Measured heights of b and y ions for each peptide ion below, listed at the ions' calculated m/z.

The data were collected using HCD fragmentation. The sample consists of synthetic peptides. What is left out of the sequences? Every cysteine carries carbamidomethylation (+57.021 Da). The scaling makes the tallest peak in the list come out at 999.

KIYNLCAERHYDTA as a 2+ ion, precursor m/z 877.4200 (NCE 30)
191.103 50 y2
242.186 130 b2
405.250 140 b3
469.193 30 y4
519.293 40 b4
606.252 130 y5
618.277 30 y10^2
632.377 140 b5
643.327 140 b10^2
675.299 70 y11^2
724.859 340 b11^2
756.830 689 y12^2
762.353 230 y6
782.372 999 b12^2
792.407 40 b6
813.372 220 y13^2
832.896 210 b13^2
891.396 150 y7
962.433 250 y8
992.487 80 b8
1122.463 609 y9
1148.588 100 b9
1235.547 220 y10
1285.647 40 b10
1349.590 240 y11
1512.654 150 y12

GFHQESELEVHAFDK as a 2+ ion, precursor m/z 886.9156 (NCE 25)
342.156 298 b3
409.208 138 y3
470.215 181 b4
480.245 117 y4
599.257 191 b5
617.304 298 y5
682.815 85 b12^2
716.373 128 y6
784.871 999 y13^2
813.863 383 b14^2
845.415 74 y7
928.416 106 b8
958.499 149 y8
1057.458 159 b9
1087.542 96 y9
1156.527 181 b10
1174.574 202 y10
1293.586 96 b11
1303.616 298 y11
1431.675 202 y12

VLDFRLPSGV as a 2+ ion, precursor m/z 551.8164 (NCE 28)
118.086 20 y1
175.108 40 y2
213.160 200 b2
262.140 20 y3
328.187 60 b3
359.193 90 y4
472.277 30 y5
493.277 20 b9^2
502.282 50 y9^2
628.378 50 y6
631.356 50 b5
744.440 90 b6
775.446 220 y7
890.473 999 y8
928.525 50 b8
985.547 50 b9
1003.557 180 y9

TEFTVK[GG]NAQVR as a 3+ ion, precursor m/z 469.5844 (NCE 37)
175.119 340 y1
231.098 490 b2
274.187 210 y2
378.166 80 b3
402.246 350 y3
415.236 100 y6^2
464.770 50 y7^2
473.283 529 y4
479.214 40 b4
515.294 10 y8^2
587.326 999 y5
829.464 430 y6
928.532 180 y7
1029.580 60 y8

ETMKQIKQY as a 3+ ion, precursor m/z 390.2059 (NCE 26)
104.051 999 imm. M
182.081 959 y1
231.098 40 b2
310.140 200 y2
404.240 290 y6^2
430.239 140 b7^2
438.235 589 y3
469.760 210 y7^2
520.284 80 y8^2
551.319 200 y4
618.292 80 b5
679.377 120 y5
807.472 100 y6
859.471 30 b7

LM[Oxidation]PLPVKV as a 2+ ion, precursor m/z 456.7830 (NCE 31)
118.086 100 y1
246.181 440 y2
261.127 310 b2
326.723 30 y6^2
345.250 30 y3
358.180 50 b3
400.241 40 y7^2
442.302 999 y4
471.264 50 b4
555.386 90 y5
652.439 759 y6
667.385 20 b6
799.475 20 y7

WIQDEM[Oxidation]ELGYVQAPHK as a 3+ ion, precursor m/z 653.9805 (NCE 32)
147.113 60 y1
284.172 160 y2
300.171 150 b2
340.198 60 y6^2
381.224 619 y3
421.730 40 y7^2
428.229 50 b3
450.240 70 y8^2
452.262 250 y4
506.782 50 y9^2
580.320 300 y5
644.821 50 y11^2
672.299 80 b5
679.389 430 y6
766.856 30 y13^2
819.334 90 b6
830.885 30 y14^2
842.452 260 y7
887.427 50 y15^2
899.473 999 y8
948.377 180 b7
1012.557 200 y9
1118.482 60 b9
1141.600 90 y10

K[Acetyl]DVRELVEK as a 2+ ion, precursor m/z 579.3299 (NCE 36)
147.113 619 y1
276.155 350 y2
286.140 150 b2
335.680 240 b5^2
375.224 100 y3
385.208 80 b3
392.222 190 b6^2
436.764 330 y7^2
441.756 30 b7^2
488.308 40 y4
506.277 10 b8^2
541.309 90 b4
617.350 20 y5
670.352 480 b5
773.452 20 y6
783.436 999 b6
872.520 140 y7
882.504 859 b7
987.547 100 y8
1011.547 619 b8

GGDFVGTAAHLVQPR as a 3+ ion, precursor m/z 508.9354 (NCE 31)
115.050 50 b2
175.119 20 y1
230.077 220 b3
272.172 70 y2
375.224 150 y6^2
377.146 100 b4
400.230 80 y3
410.743 70 y7^2
446.262 80 y8^2
476.214 40 b5
496.785 90 y9^2
499.299 150 y4
525.296 999 y10^2
574.830 509 y11^2
612.383 160 y5
648.365 110 y12^2
705.878 40 y13^2
749.442 130 y6
820.479 50 y7
891.516 20 y8
1049.585 20 y10

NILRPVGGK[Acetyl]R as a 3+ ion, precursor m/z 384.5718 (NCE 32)
175.119 90 y1
201.627 20 y3^2
228.134 30 b2
328.198 90 y6^2
341.218 30 b3
345.224 20 y2
402.246 50 y3
406.248 270 y7^2
459.267 330 y4
462.791 999 y8^2
519.333 90 y9^2
558.336 50 y5
655.389 350 y6
750.462 20 b7

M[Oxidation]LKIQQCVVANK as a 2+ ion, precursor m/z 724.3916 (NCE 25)
147.113 260 y1
261.127 430 b2
261.156 629 y2
332.193 999 y3
389.222 290 b3
431.261 450 y4
459.730 180 b7^2
502.306 490 b4
509.265 360 b8^2
530.284 90 y9^2
530.330 130 y5
558.799 300 b9^2
594.332 919 y10^2
630.364 260 b5
650.874 80 y11^2
651.339 110 b11^2
690.360 220 y6
758.423 150 b6
818.419 340 y7
918.454 130 b7
946.477 679 y8
1017.522 340 b8
1059.562 739 y9
1116.590 619 b9
1187.628 609 b10
1300.741 30 y11
1301.670 150 b11

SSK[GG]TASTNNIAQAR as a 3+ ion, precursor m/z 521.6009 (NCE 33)
175.071 40 b2
175.119 70 y1
246.156 60 y2
279.672 10 y5^2
374.215 160 y3
417.209 50 b3
445.252 999 y4
503.233 30 b9^2
518.257 20 b4
558.336 190 y5
589.294 50 b5
672.379 140 y6
676.326 50 b6
777.374 20 b7
786.422 50 y7
891.417 50 b8
1005.460 60 b9
1045.538 10 y10

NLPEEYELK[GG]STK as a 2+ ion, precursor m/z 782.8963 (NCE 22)
228.134 90 b2
335.193 30 y3
577.330 10 y4
583.272 10 b5
669.333 999 y10^2
725.875 40 y11^2
746.336 10 b6
819.457 20 y6
982.520 30 y7
1111.563 20 y8
1230.600 20 b9
1337.658 220 y10

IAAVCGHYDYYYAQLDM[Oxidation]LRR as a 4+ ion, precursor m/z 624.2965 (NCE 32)
175.119 200 y1
185.128 956 b2
256.166 228 b3
296.173 271 y4^2
509.777 128 y8^2
591.308 171 y9^2
641.633 300 y14^3
660.640 185 y15^3
672.840 157 y10^2
713.984 999 y16^3
747.007 485 y17^3
754.372 385 y11^2
770.686 928 y18^3
774.022 257 b19^3
794.365 985 y19^3
811.885 328 y12^2
893.417 500 y13^2
894.906 128 b15^2
961.946 228 y14^2
990.457 571 y15^2
1070.472 485 y16^2
1120.007 57 y17^2